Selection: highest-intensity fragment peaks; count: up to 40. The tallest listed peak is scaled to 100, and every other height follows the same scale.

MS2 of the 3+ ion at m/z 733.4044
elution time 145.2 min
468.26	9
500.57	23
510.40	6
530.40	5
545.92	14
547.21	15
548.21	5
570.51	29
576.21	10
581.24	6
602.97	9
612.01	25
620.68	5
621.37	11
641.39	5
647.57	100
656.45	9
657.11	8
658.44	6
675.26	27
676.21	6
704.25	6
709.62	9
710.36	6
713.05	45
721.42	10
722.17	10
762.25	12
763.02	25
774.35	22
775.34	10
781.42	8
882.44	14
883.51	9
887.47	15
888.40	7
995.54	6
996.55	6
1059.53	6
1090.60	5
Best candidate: [TMT6plex]-LLGQALDQATALVQDEQR (0.90)
Mods: a TMT 6/10/11-plex tag on the N-terminus
Elemental formula: C91[13C]4H161N26[15N]O32
Calculated monoisotopic mass: 2197.1906 Da
Mass error: +0.4 ppm
Bond coverage: 6 of 17
From protein: CHY zinc finger protein (PAPYR_2105, A0ABQ8UQS5)
Taxon: Paratrimastix pyriformis
Matched peaks: 547.21 y4 | 675.26 y5 | 774.35 y6 | 887.47 y7 | 1059.53 y9 | 530.40 y9^2 | 641.39 b4 | 570.51 b9^2 | 656.45 b11^2 | 713.05 b12^2 | 612.01 b10-H2O^2 | 647.57 b11-H2O^2 | 548.21 y4 iso1 | 676.21 y5 iso1 | 775.34 y6 iso1 | 888.40 y7 iso1

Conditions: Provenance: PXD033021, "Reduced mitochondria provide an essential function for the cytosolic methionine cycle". Material from Paratrimastix pyriformis was analysed. The sample: material: cells; tmt channels: differential centrifugation subcellular fractions (LOPIT). The sample was digested using trypsin. Instrument used: Orbitrap Fusion. Fragmentation used: CID. Fragment m/z values are accurate only to about 0.5.